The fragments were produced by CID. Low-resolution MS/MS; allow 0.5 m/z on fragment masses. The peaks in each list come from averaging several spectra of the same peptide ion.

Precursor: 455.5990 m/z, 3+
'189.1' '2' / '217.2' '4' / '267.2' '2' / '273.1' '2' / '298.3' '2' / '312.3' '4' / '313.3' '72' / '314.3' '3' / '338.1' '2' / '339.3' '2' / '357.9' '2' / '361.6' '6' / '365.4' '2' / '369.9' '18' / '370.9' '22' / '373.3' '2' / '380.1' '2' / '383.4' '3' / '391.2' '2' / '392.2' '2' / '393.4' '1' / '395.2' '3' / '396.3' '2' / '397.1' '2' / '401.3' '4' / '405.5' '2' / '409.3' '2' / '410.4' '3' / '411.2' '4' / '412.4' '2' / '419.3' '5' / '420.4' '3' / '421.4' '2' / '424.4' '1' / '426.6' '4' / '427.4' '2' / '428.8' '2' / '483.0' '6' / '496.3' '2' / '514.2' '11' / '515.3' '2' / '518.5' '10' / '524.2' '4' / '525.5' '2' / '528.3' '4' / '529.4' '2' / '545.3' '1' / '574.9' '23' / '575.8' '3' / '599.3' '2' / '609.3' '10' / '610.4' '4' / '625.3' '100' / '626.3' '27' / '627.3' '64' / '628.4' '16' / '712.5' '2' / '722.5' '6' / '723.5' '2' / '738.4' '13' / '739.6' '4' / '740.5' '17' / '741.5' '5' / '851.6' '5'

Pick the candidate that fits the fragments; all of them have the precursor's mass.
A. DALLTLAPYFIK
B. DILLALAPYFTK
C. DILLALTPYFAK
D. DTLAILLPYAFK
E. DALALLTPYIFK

The answer is DTLAILLPYAFK, option D. Matched b and y ion counts: 7 for A, 3 for B, 6 for C, 16 for D and 2 for E.

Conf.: 99%
Assignments:
* 365.4 = y3
* 528.3 = y4
* 625.3 = y5
* 313.3 = y5^2+
* 738.4 = y6
* 369.9 = y6^2+
* 851.6 = y7
* 483.0 = y8^2+
* 518.5 = y9^2+
* 574.9 = y10^2+
* 217.2 = b2
* 401.3 = b4
* 514.2 = b5
* 627.3 = b6
* 740.5 = b7
* 370.9 = b7^2+
* 419.3 = b8^2+
* 609.3 = b6-H2O
* 722.5 = b7-H2O
* 189.1 = a2
* 515.3 = b5 13C
* 529.4 = y4 13C
* 610.4 = b6-H2O 13C
* 626.3 = y5 13C
* 628.4 = b6 13C
* 723.5 = b7-H2O 13C
* 739.6 = y6 13C
* 741.5 = b7 13C